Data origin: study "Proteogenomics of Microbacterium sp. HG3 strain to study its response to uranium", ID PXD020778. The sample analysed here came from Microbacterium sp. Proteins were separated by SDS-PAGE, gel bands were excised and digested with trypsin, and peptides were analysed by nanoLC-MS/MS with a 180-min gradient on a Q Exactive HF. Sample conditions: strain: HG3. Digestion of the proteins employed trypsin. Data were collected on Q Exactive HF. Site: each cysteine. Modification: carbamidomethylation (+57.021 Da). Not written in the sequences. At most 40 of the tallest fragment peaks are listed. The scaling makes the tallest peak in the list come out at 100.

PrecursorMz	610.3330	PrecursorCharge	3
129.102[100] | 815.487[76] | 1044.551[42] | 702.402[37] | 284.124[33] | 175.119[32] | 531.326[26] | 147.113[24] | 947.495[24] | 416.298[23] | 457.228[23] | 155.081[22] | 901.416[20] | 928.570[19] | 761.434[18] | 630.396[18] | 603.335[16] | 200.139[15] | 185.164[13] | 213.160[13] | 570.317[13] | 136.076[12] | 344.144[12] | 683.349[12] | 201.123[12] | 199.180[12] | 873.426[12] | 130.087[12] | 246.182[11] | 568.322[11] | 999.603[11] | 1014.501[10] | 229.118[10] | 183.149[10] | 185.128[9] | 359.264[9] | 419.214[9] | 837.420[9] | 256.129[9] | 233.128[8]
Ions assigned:
147.113	y1 +K
246.182	y2 +V
359.264	y3 +L
603.335	y5 +ED
702.402	y6 +V
815.487	y7 +I
928.570	y8 +I
999.603	y9 +A
568.322	b5
683.349	b6 +D
901.416	b8 +M(ox)A
1014.501	b9 +I
129.102	y1-18
130.087	y1-17
837.420	b8-64
873.426	a8
284.124	internal-PAD
344.144	internal-VED
457.228	internal-IVED
Suggested sequence: RKPADDM(ox)AIIVEDLVK, 99%
Calculated mass: 1827.9764 Da | Intensity explained: 57% | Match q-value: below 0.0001